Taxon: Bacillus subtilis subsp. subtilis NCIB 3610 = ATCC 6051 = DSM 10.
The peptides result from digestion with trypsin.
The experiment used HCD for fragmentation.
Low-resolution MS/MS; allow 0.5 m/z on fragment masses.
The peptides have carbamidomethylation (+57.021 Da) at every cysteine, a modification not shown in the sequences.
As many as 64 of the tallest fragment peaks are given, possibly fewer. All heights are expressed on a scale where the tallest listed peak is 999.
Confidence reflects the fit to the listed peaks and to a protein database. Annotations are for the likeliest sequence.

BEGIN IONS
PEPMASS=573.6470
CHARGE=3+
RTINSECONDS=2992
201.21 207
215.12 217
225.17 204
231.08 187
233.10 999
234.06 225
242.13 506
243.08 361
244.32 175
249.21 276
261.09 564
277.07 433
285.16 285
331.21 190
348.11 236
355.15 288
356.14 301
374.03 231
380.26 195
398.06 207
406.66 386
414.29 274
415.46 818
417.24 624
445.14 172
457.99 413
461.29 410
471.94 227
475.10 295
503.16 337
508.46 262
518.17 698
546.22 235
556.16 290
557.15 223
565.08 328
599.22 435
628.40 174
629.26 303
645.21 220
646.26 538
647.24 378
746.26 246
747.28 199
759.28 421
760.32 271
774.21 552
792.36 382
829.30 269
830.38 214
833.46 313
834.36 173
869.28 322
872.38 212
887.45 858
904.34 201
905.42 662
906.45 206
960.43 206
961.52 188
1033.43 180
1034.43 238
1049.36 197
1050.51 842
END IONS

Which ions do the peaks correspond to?
348.11 [y3 +NSK], 461.29 [y4 +L], 231.08 [y4++], 518.17 [y5 +G], 646.26 [y6 +Q], 759.28 [y7 +L], 872.38 [y8 +L], 285.16 [b2 +HF], 398.06 [b3 +I], 599.22 [b5 +SN], 746.26 [b6 +F], 960.43 [b8 +TL], 829.30 [b7-H2O], 380.26 [y7++ or b3-H2O]

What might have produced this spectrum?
{"HFISNFTLLQGLNSK": 0.99}

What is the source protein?
Prephenate decarboxylase (bacA, P39638), residues 39 to 53.